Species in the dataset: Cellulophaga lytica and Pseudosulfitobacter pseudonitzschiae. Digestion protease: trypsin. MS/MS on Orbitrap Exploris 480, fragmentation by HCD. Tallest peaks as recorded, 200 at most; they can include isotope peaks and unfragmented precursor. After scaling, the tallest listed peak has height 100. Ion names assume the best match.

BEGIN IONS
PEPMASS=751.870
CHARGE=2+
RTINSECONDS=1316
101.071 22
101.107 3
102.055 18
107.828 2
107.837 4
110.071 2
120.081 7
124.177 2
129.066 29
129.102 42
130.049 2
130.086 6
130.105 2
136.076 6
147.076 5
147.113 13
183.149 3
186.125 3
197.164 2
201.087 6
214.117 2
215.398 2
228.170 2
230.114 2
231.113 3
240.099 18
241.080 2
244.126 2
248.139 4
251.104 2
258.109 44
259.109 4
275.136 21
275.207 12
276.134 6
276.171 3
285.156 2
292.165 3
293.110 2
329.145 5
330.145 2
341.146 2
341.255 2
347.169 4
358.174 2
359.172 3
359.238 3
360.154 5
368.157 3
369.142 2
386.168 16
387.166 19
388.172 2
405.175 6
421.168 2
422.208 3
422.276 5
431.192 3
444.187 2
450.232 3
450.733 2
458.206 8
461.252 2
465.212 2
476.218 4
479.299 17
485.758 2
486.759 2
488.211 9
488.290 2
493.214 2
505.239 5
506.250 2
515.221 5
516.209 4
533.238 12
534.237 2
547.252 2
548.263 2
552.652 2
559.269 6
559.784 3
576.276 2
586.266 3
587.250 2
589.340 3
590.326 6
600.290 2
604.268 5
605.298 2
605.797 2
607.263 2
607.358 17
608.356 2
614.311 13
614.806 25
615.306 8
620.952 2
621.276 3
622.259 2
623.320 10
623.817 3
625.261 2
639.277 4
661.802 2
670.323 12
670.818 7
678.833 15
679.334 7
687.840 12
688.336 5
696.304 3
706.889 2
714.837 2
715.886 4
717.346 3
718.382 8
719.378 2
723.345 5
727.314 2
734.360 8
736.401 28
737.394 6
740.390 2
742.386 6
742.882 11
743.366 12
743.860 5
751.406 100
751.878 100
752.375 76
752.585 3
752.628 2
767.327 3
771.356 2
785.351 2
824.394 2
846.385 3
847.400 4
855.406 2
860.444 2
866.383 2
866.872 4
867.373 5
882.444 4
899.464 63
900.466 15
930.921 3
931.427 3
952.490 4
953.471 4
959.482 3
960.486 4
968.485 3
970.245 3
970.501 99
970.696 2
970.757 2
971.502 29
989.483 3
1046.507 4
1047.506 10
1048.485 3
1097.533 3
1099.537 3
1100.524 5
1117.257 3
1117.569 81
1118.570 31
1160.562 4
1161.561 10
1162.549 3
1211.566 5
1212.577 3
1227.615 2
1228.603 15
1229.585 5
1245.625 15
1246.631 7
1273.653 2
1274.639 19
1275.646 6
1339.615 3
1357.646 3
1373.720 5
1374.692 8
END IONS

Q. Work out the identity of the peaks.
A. 147.113 (y_1 +K), 275.207 (y_2 +K), 422.276 (y_3 +F), 479.299 (y_4 +G), 607.358 (y_5 +Q), 736.401 (y_6 +E), 899.464 (y_7 +Y), 450.232 (y_7++), 970.501 (y_8 +A), 485.758 (y_8++), 1117.569 (y_9 +F), 1245.625 (y_10 +Q), 623.320 (y_10++), 687.840 (y_11++ +E), 129.066 (b_2 +GA), 258.109 (b_3 +E), 386.168 (b_4 +Q), 533.238 (b_5 +F), 604.268 (b_6 +A), 767.327 (b_7 +Y), 129.102 (y_1-H2O), 130.086 (y_1-NH3), 590.326 (y_5-NH3), 718.382 (y_6-H2O), 882.444 (y_7-NH3), 952.490 (y_8-H2O), 953.471 (y_8-NH3), 1227.615 (y_10-H2O), 1228.603 (y_10-NH3), 614.311 (y_10-H2O++), 614.806 (y_10-NH3++), 1357.646 (y_11-NH3), 678.833 (y_11-H2O++), 714.837 (y_12-NH3++), 240.099 (b_3-H2O), 368.157 (b_4-H2O), 369.142 (b_4-NH3), 515.221 (b_5-H2O), 516.209 (b_5-NH3), 586.266 (b_6-H2O), 587.250 (b_6-NH3), 1339.615 (b_12-NH3), 101.071 (a_2), 230.114 (a_3), 358.174 (a_4), 505.239 (a_5), 576.276 (a_6), 201.087 (int(AE)), 248.139 (int(QF-CO)), 276.134 (int(QF)), 276.171 (int(FK)), 329.145 (int(AEQ)), 347.169 (int(QFA)), 387.166 (int(EQF-H2O)), 405.175 (int(EQF)), 461.252 (int(QGFK)), 101.107 (immonium K), 102.055 (immonium E), 120.081 (immonium F), 136.076 (immonium Y), 130.105 (y_1-H2O isotope), 388.172 (int(EQF-H2O) isotope), 450.733 (y_7++ isotope), 534.237 (b_5 isotope), 608.356 (y_5 isotope), 615.306 (y_10-NH3++ isotope), 623.817 (y_10++ isotope), 679.334 (y_11-H2O++ isotope), 688.336 (y_11++ isotope), 900.466 (y_7 isotope), 971.502 (y_8 isotope), 1118.570 (y_9 isotope), 1246.631 (y_10 isotope)

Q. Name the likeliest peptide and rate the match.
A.
- GAEQFAYEQGFKK - confident

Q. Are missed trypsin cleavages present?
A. The count is 1, after K12.

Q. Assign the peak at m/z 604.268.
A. The peak at m/z 604.268 belongs to b_6, i.e. the first 6 residues (GAEQFA), charge 1+.

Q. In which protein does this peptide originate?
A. N(4)-(Beta-N-acetylglucosaminyl)-L-asparaginase (Celly_1845, F0RC34, Cellulophaga lytica), residues 145 to 157.